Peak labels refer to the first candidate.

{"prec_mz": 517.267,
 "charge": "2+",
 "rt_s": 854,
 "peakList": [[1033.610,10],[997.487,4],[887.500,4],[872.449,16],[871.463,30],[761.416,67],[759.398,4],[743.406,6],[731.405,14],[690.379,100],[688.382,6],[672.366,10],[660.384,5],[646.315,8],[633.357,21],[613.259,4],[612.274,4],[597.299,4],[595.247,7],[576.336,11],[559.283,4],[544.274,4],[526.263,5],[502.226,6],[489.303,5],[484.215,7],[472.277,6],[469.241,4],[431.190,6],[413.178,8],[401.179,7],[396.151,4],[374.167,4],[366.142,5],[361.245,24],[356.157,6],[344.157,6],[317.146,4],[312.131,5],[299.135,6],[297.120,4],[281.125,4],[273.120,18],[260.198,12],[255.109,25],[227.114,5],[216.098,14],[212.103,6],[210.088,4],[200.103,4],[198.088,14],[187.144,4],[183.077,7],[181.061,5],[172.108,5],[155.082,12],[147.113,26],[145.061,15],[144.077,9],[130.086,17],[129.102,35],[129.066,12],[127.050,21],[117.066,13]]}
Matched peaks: a2 (117.066); b2-H2O (127.050); internal AG (129.066); y1-H2O (129.102); y1-NH3 (130.086); b2 (145.061); y1 (147.113); internal QA-CO (172.108); internal SQ-H2O (198.088); internal QA (200.103); internal SQ (216.098); b3-H2O (255.109); y2 (260.198); b3 (273.120); internal SQT-H2O (299.135); internal SQT (317.146); b4 (344.157); y3 (361.245); internal GSQT (374.167); b5 (401.179); y4-NH3 (472.277); y4 (489.303); y5 (576.336); y6 (633.357); y7-H2O (672.366); y7 (690.379); y8-H2O (743.406); y8 (761.416); y9-H2O (871.463); y9-NH3 (872.449)
Assignment: GSQAGGSQTLK
Confidence in the match: high
Molecular formula: C41H72N14O17 | Calculated monoisotopic mass: 1032.5200 Da | Intensity explained: 74% | Cleavages seen: 9 of 10 | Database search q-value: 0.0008 | Protein match: Septin-6 (SEPTIN6, Q14141) | Organism: Homo sapiens | Precursor neutral mass: 1032.519 Da | Order taken from the database: G1-S2

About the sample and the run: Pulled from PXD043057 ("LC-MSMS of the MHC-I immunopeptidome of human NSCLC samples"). Sampled organism(s): Homo sapiens. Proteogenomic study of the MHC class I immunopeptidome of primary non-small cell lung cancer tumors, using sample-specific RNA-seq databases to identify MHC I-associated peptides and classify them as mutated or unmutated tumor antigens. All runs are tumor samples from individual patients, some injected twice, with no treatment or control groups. Experimental condition: material: lung tumor tissue; clinical group: non-small cell lung carcinoma; extract: MHC class I immunoprecipitation (W6/32), eluted peptides. No protease digestion was performed before the peptides were measured. The instrument used was orbitrap.